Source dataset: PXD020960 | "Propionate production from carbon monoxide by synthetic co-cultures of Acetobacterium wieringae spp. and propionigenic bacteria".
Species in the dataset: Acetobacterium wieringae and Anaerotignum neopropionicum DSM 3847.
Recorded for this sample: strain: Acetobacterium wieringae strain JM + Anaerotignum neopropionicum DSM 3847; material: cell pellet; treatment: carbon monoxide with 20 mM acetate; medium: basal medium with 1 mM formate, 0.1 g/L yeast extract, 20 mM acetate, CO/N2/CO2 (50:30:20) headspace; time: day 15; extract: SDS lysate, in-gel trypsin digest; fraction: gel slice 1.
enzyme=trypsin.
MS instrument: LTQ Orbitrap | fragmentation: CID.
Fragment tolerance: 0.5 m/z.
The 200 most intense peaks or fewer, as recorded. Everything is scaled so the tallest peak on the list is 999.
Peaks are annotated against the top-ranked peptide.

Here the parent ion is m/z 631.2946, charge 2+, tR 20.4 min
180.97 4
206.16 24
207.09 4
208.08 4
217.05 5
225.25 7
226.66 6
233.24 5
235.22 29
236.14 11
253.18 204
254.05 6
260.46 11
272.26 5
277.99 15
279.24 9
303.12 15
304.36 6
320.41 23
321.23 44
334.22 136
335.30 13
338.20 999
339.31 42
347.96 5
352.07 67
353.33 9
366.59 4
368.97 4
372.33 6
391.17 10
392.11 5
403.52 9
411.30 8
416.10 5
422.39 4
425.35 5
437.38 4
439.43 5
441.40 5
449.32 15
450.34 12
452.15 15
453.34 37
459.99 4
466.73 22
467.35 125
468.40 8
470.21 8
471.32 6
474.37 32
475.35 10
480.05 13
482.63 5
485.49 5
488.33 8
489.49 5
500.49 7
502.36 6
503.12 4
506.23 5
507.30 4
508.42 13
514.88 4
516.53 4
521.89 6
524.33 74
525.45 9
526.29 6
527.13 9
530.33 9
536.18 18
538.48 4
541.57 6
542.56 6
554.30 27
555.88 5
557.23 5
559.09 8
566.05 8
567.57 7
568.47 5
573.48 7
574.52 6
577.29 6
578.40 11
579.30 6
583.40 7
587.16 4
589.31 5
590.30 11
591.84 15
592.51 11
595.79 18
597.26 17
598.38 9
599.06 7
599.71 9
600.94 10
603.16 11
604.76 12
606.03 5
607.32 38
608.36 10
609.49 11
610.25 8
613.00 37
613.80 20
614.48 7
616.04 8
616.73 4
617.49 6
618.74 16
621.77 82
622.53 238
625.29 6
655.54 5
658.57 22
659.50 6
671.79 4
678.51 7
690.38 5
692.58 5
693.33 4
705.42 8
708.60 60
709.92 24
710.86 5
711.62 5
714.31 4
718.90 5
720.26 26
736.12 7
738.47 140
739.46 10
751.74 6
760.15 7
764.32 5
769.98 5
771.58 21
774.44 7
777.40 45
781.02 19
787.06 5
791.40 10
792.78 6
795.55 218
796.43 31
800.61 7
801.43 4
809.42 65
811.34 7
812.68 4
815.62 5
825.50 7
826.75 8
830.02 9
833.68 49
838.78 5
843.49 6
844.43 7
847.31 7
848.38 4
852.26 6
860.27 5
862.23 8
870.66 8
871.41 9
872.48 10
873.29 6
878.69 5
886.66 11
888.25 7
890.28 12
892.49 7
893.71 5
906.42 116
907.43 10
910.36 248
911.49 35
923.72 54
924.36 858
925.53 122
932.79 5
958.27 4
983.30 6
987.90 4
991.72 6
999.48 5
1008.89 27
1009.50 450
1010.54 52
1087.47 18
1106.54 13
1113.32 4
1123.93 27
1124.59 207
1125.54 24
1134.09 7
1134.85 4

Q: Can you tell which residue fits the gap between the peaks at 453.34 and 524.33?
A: With a residue mass of 71.04, alanine (A) matches the gap of 70.99.

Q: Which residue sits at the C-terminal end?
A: Arginine (R).

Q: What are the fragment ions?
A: b2-H2O+ 235.22 | b2+ 253.18 | y2-NH3+ 321.23 | b3-H2O+ 334.22 | y2+ 338.20 | b3+ 352.07 | y3+ 453.34 | b4+ 467.35 | b4+ iso1 468.40 | y4+ 524.33 | y4+ iso1 525.45 | b5+ 554.30 | b6-H2O+ 607.32 | b6-H2O+ iso1 608.36 | parent-H2O++ 622.53 | y6+ 708.60 | b7-H2O+ 720.26 | b7+ 738.47 | b7+ iso1 739.46 | y7-H2O+ 777.40 | y7+ 795.55 | y7+ iso1 796.43 | b8+ 809.42 | b9-H2O+ 906.42 | b9-H2O+ iso1 907.43 | y8+ 910.36 | y8+ iso1 911.49 | b9+ 924.36 | b9+ iso1 925.53 | y9+ 1009.50 | y9+ iso1 1010.54 | y10+ 1124.59 | y10+ iso1 1125.54

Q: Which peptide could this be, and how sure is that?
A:
#1 HDVDSAIADYR (99%)

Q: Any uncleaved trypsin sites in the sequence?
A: Count: 0.

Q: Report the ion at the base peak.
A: It is y2+ at m/z 338.20: the last 2 residues (YR), charge 1+.